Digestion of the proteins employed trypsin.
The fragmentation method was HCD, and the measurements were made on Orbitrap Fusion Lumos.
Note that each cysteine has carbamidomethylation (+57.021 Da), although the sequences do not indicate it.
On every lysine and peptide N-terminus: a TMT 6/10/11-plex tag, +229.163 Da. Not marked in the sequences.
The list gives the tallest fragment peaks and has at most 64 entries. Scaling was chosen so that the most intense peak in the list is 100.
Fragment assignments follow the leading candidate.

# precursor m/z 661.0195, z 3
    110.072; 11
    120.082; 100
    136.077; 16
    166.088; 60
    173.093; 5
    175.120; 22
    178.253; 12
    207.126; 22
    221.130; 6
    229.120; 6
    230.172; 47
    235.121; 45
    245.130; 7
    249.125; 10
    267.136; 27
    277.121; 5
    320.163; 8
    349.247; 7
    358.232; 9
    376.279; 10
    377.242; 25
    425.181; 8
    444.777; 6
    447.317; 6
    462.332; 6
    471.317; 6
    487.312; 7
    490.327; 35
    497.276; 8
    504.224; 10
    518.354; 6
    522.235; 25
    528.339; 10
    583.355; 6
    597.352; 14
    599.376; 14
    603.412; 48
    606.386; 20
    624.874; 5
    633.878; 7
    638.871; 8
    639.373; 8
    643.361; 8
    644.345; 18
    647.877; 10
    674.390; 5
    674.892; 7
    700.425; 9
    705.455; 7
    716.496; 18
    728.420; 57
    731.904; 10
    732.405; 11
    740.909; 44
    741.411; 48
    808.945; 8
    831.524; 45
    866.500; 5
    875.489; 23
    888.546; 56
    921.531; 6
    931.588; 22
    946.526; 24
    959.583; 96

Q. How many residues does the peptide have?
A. Peptide length = 16 residues.

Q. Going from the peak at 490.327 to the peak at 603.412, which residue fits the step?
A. Difference 113.085, in line with leucine or isoleucine (L/I) (residue mass 113.084).

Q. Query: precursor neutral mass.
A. 1980.037 Da, which is the difference m/z − 1.00728 multiplied by 3.

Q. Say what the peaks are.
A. y1 +F 166.088 | y2 +T 267.136 | b1 +F 377.242 | b2 +I 490.327 | b3 +L 603.412 | b4 +L 716.496 | b5 +D 831.524 | b6 +G 888.546 | b7 +A 959.583 | b9²⁺ +PH 597.352 | b10²⁺ +T 647.877 | b12²⁺ +AD 740.909 | y2-H2O 249.125 | y3-H2O 320.163 | b10-H2O²⁺ 638.871 | b11-H2O²⁺ 674.390 | b12-H2O²⁺ 731.904 | a1 349.247 | a2 462.332 | a7 931.588 | int(TA) 173.093 | int(PH-CO) 207.126 | int(LD) 229.120 | int(PH) 235.121 | int(HTAD) 425.181 | int(PHTAD) 522.235 | H immonium 110.072 | F immonium 120.082 | Y immonium 136.077 | intact tag 230.172 | b10-H2O²⁺ M+1 639.373 | b11-H2O²⁺ M+1 674.892 | b12-H2O²⁺ M+1 732.405 | b12²⁺ M+1 741.411

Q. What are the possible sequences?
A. FILLDGAPHTADYATF 0.99

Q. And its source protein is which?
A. Basic membrane lipoprotein (Dhaf_2259, B8FSS9), residues 130 to 145.

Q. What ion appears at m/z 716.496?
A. m/z 716.496 is due to b4, that is, the first 4 residues (FILL), charge 1+.

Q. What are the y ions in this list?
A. y1 and y2.

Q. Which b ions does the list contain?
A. b1, b2, b3, b4, b5, b6, b7, b9, b10 and b12.